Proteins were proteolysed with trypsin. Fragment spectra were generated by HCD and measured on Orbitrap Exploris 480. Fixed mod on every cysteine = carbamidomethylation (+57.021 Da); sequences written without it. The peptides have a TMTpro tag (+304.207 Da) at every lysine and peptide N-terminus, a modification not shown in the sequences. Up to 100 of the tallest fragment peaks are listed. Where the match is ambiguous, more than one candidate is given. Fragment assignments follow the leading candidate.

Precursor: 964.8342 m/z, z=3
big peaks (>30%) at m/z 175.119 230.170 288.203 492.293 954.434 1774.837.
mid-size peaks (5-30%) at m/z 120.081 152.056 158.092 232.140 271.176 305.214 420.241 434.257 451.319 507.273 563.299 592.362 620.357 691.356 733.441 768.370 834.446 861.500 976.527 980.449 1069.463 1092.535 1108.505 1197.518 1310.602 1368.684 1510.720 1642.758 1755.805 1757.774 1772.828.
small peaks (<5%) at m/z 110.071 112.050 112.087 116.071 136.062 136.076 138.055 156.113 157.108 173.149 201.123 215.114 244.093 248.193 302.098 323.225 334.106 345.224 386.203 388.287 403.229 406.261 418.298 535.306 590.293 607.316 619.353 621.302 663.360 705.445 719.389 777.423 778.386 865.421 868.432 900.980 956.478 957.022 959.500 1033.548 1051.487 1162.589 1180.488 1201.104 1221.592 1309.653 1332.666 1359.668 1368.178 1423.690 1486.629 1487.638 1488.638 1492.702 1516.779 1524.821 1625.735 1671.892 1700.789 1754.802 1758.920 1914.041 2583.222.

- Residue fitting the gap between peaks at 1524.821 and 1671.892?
  The difference is 147.071, which corresponds to phenylalanine (F), residue mass 147.068.

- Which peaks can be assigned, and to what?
  y1 +R = 175.119, y2 +G = 232.140, y3 +L = 345.224, y4 +F = 492.293, y5 +D = 607.316, y7 +GL = 777.423, y8 +G = 834.446, y10 +EE = 1092.535, y11 +K = 1524.821, y12 +F = 1671.892, y15^2+ +AGL = 957.022, b1 +E = 434.257, b2 +E = 563.299, b3 +Q = 691.356, b4 +S = 778.386, b5 +S = 865.421, b6 +D = 980.449, b7 +A = 1051.487, b8 +G = 1108.505, b9 +L = 1221.592, b11^2+ +FK = 900.980, b17^2+ = 1201.104, y1-H2O = 157.108, y1-NH3 = 158.092, y2-NH3 = 215.114, y5-NH3 = 590.293, a1 = 406.261, a2 = 535.306, a3 = 663.360, internal DAG = 244.093, immonium R-NH3 = 112.087, immonium F = 120.081, intact tag = 305.214

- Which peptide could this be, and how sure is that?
  EEQSSDAGLFKEEGGLDFLGR, confident
Probably mixed in: DSLLQDGEFSMDLR [z=2] - y2 = 288.203, y3 = 403.229, b2 = 507.273, b3 = 620.357, y5 = 621.302, b4 = 733.441, y6 = 768.370, b5 = 861.500, y8 = 954.434, b6 = 976.527, b7 = 1033.548, y9 = 1069.463, b8 = 1162.589, y10 = 1197.518, b9 = 1309.653, y11 = 1310.602, y12 = 1423.690, y13 = 1510.720, b12 = 1642.758